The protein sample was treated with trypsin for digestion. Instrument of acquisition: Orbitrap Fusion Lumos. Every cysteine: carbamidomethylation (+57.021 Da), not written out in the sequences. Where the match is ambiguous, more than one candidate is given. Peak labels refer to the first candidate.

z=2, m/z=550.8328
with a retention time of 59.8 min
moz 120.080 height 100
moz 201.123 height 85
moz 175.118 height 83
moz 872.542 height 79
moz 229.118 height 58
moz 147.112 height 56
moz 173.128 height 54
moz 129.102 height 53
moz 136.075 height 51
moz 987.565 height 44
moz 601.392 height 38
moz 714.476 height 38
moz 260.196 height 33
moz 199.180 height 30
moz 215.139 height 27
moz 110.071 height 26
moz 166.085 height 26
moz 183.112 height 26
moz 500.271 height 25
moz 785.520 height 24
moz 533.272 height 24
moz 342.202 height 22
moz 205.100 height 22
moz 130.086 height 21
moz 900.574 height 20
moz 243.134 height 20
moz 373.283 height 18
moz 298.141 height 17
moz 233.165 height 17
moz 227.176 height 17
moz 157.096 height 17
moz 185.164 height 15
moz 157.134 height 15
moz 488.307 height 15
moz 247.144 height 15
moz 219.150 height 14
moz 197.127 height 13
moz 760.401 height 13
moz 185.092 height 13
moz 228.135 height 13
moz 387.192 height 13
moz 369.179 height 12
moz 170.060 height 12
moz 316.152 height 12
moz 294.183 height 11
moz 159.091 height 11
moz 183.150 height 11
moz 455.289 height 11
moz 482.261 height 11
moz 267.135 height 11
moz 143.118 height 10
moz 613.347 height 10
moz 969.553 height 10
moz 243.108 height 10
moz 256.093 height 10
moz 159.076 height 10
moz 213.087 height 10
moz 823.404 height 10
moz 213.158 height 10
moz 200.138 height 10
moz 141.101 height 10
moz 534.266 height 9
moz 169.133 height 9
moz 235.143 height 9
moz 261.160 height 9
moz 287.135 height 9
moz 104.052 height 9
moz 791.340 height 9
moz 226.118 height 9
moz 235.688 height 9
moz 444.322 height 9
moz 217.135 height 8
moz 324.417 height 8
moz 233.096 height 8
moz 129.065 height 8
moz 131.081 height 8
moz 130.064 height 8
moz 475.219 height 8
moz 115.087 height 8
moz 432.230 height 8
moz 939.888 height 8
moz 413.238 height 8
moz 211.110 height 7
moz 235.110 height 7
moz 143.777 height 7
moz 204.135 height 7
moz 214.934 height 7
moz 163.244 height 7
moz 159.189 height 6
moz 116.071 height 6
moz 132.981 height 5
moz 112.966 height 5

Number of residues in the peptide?
10 amino acid residues.

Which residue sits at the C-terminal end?
The residue is lysine (K).

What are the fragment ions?
- 147.112: y1
- 260.196: y2
- 373.283: y3
- 488.307: y4
- 601.392: y5
- 714.476: y6
- 785.520: y7
- 872.542: y8
- 987.565: y9
- 229.118: b2
- 316.152: b3
- 387.192: b4
- 500.271: b5
- 613.347: b6
- 129.102: y1-H2O
- 130.086: y1-NH3
- 969.553: y9-H2O
- 211.110: b2-H2O
- 298.141: b3-H2O
- 369.179: b4-H2O
- 482.261: b5-H2O
- 201.123: a2
- 342.202: internal LLD
- 413.238: internal ALLD
- 455.289: internal LLDI

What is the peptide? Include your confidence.
#1 LDSALLDILK, near certain, 99%

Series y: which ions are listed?
y1, y2, y3, y4, y5, y6, y7, y8 and y9.